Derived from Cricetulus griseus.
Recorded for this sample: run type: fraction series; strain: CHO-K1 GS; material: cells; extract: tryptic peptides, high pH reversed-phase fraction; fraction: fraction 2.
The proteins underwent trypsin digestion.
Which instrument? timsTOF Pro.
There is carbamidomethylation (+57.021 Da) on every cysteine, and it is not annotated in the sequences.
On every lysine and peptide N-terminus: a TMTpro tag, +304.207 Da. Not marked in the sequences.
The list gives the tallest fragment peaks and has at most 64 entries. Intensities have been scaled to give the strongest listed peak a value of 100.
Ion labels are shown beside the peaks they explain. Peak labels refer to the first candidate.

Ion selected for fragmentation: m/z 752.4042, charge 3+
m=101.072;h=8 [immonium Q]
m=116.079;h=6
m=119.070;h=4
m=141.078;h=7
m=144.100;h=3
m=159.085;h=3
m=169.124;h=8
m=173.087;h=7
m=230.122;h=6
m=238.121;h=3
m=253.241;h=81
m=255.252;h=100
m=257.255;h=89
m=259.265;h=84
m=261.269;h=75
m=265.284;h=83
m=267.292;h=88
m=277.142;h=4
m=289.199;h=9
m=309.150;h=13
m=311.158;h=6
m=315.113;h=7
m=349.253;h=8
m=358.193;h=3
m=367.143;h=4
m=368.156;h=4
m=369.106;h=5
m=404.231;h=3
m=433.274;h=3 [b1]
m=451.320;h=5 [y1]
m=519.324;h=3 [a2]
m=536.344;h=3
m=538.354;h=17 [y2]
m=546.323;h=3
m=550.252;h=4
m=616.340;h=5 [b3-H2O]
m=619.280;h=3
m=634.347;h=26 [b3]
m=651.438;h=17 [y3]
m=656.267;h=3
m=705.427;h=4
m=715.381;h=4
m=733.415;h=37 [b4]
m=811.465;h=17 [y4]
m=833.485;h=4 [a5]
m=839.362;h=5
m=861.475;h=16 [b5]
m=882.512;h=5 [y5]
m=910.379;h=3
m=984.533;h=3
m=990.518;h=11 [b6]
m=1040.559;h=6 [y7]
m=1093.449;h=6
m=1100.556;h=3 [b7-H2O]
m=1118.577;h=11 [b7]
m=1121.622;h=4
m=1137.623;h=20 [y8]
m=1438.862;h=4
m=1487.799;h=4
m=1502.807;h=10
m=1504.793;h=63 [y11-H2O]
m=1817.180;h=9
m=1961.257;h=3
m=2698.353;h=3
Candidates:
1) QNSVQEQPGTACLSK: 0.99
Mods: only the fixed ones | Formula: C82[13C]14H161N23[15N]4O32S | Calculated monoisotopic mass: 2254.1873 Da | Explained intensity: 26% | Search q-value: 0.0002 | Precursor neutral mass: 2254.191 Da